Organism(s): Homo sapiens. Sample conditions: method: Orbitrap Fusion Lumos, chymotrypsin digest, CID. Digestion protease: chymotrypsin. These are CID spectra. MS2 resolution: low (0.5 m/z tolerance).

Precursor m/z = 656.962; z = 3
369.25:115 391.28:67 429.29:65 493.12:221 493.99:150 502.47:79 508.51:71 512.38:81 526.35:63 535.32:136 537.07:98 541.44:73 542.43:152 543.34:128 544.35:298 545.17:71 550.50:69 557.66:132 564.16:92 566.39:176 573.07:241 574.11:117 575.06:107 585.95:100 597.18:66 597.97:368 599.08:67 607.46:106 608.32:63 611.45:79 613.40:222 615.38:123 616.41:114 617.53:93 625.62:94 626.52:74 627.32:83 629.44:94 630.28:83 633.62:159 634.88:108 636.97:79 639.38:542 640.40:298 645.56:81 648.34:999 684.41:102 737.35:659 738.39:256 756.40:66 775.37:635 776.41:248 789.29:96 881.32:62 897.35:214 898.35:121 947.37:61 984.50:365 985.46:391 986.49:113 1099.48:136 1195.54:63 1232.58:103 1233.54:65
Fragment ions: {"737.35": "y6", "369.25": "y6 2+", "897.35": "y7 +C[Carbamidomethyl]", "984.50": "y8 +S", "597.97": "y10 2+ +PL", "502.47": "b4", "615.38": "b5 +L", "775.37": "b6 +C[Carbamidomethyl]", "985.46": "b8 +PL", "537.07": "b9 2+ +S", "1232.58": "b10 +C[Carbamidomethyl]", "493.12": "y8 2+ or b8 2+", "738.39": "y6 isotope", "776.41": "b6 isotope", "898.35": "y7 isotope", "986.49": "b8 isotope", "1233.54": "b10 isotope"}
Sequences that fit: {"RSEELC[Carbamidomethyl]PLSC[Carbamidomethyl]PPHSHY": "very high, 99%"}
Modified residues: carbamidomethylation on C6 and carbamidomethylation on C10
Explained intensity: 39%
Bond coverage: 6 of 15
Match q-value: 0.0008
Protein: IgGFc-binding protein (FCGBP, Q9Y6R7)